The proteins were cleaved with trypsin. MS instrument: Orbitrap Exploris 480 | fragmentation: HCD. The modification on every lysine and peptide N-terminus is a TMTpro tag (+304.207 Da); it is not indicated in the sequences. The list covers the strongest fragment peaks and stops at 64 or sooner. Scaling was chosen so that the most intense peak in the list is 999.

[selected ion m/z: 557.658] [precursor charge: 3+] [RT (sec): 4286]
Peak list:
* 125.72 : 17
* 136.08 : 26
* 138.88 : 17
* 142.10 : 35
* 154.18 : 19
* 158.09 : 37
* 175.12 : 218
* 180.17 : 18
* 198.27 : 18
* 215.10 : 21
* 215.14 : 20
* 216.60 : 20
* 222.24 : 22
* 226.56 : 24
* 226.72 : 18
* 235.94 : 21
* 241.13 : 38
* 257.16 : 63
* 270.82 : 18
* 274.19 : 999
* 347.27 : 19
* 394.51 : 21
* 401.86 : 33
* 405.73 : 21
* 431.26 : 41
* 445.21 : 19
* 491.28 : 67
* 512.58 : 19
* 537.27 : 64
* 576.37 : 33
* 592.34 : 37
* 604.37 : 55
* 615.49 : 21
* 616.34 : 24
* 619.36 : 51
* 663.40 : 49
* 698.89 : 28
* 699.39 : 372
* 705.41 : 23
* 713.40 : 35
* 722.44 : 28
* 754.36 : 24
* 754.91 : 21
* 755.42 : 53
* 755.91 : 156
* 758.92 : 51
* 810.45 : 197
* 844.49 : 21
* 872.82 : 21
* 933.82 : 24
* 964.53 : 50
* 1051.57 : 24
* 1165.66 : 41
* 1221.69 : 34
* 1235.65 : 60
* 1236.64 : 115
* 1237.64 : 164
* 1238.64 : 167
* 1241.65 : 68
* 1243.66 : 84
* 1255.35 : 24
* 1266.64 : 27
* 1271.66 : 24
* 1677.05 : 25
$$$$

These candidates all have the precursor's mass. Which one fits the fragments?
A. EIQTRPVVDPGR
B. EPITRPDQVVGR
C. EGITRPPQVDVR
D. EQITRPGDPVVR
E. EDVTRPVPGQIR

Choice C, EGITRPPQVDVR.

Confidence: 99%
Fragment annotation:
* 158.09 = y1-NH3
* 175.12 = y1
* 215.10 = internal-VD
* 215.14 = internal-IT
* 257.16 = y2-NH3
* 274.19 = y2
* 405.73 = y7++
* 431.26 = b5++
* 491.28 = b2
* 537.27 = internal-PPQVD
* 576.37 = a3
* 592.34 = b8++
* 604.37 = b3
* 616.34 = y5
* 619.36 = y11++
* 699.39 = b10++
* 705.41 = b4
* 713.40 = y6
* 810.45 = y7
* 844.49 = b5-NH3